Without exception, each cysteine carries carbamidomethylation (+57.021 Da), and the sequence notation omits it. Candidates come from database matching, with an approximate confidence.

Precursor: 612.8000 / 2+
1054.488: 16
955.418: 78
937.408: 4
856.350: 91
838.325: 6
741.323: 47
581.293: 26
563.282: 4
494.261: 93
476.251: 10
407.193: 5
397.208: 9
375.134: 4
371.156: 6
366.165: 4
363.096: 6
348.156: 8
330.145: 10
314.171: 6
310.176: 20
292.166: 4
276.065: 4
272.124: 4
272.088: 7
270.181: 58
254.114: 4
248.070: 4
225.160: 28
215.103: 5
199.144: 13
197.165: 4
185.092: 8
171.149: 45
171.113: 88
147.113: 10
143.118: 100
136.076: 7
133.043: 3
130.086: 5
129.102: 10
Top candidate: GLVVDCSPSYK [firm, 99%]
Mods: only the fixed ones
Theoretical neutral mass: 1223.5856 Da
Cleavages seen: 9 of 10
Protein's organism: Spodoptera frugiperda
Peak labels: 147.11: y(1); 310.18: y(2); 397.21: y(3); 494.26: y(4); 581.29: y(5); 741.32: y(6); 856.35: y(7); 955.42: y(8); 1054.49: y(9); 171.11: b(2); 270.18: b(3); 129.10: y(1)-H2O; 130.09: y(1)-NH3; 292.17: y(2)-H2O; 476.25: y(4)-H2O; 563.28: y(5)-H2O; 937.41: y(8)-H2O; 143.12: a(2); 171.15: int VV-CO; 185.09: int SP; 199.14: int VV; 215.10: int VD; 248.07: int CS; 254.11: int SPS-H2O; 272.12: int SPS; 276.07: int DC; 314.17: int VVD; 330.15: int PSY-H2O; 348.16: int PSY; 363.10: int DCS; 375.13: int VDC; 133.04: immonium C(cam); 136.08: immonium Y

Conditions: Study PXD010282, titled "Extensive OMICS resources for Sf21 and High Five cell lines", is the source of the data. The study covers Spodoptera frugiperda and Trichoplusia ni. Recorded for this sample: strain: Sf21; material: cells; extract: tryptic peptides, high pH reversed-phase prefractionated; method: MaxQuant Andromeda peak list, HCD FTMS. Proteolytic enzyme: trypsin. Fragments with a clear isotope pattern were recalculated as singly charged ions.